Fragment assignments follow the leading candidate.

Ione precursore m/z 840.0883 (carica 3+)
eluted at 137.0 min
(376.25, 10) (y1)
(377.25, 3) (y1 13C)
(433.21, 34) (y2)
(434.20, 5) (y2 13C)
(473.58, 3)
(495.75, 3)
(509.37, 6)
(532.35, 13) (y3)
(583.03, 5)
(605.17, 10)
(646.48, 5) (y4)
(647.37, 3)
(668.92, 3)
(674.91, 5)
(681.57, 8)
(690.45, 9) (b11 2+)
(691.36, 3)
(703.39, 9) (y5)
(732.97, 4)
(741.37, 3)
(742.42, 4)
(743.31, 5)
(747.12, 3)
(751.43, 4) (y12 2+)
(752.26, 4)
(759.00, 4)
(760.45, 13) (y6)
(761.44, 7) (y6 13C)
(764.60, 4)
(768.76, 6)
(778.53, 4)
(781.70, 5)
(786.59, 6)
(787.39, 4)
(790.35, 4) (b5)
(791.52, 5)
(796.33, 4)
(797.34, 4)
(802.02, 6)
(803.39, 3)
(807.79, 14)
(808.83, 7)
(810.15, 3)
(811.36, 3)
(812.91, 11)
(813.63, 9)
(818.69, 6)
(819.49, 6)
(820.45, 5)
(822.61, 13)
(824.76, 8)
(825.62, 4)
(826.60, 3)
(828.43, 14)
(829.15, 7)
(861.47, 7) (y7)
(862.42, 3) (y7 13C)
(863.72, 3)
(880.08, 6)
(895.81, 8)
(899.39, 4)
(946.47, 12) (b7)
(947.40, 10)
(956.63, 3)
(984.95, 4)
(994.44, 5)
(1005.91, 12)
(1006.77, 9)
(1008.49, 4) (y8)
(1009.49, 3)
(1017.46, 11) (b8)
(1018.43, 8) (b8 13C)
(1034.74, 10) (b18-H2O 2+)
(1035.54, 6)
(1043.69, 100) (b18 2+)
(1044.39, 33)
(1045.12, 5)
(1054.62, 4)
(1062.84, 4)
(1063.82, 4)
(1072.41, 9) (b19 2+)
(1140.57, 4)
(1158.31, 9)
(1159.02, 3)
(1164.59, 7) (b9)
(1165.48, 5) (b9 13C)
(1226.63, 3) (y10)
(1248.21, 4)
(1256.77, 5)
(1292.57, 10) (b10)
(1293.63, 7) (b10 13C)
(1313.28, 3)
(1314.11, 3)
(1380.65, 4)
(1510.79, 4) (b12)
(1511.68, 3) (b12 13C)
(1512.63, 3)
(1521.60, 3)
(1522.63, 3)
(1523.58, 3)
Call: (tmt)-GLENM(ox)GVAFQSMM(ox)TGGNVGK(tmt)
Est. probability: 85%
Runners-up: (tmt)-GLENM(ox)GVAFQSM(ox)MTGGNVGK(tmt) (prob. 10%)
Mods: a TMT 6/10/11-plex tag on the N-terminus, oxidation on M5, oxidation on M13 and a TMT 6/10/11-plex tag on K20
Explained intensity: 44%
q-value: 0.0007
Source protein: Prostaglandin reductase 2 (Ptgr2, Q8VDQ1)
Taxon: Mus musculus
Measured neutral mass: 2517.243 Da

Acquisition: Source species: Mus musculus. The digest was prepared with trypsin. Fragment spectra were generated by CID and measured on Orbitrap Fusion Lumos. Fragments were measured at unit resolution, so match them within 0.5 m/z.